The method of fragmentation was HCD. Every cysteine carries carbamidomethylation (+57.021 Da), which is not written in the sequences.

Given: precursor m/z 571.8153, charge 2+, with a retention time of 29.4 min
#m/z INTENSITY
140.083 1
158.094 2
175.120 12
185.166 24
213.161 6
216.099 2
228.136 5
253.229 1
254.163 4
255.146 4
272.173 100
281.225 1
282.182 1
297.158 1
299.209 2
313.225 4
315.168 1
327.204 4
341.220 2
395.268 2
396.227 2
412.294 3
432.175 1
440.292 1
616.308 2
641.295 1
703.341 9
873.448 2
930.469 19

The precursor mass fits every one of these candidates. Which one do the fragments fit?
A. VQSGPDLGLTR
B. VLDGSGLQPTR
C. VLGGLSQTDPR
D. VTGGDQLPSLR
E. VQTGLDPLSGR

Candidate C.

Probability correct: 99%
Peaks accounted for: 158.09 y(1)-NH3+, 175.12 y(1)+, 185.17 a(2)+, 213.16 b(2)+, 216.10 internal SQ, 228.14 internal LGG, 254.16 y(2)-H2O+, 255.15 y(2)-NH3+, 272.17 y(2)+, 299.21 a(4)+, 315.17 internal GGLS, 327.20 b(4)+, 341.22 internal LGGL, 412.29 a(5)+, 432.18 internal SQTD, 440.29 b(5)+, 616.31 y(5)+, 703.34 y(6)+, 873.45 y(8)+, 930.47 y(9)+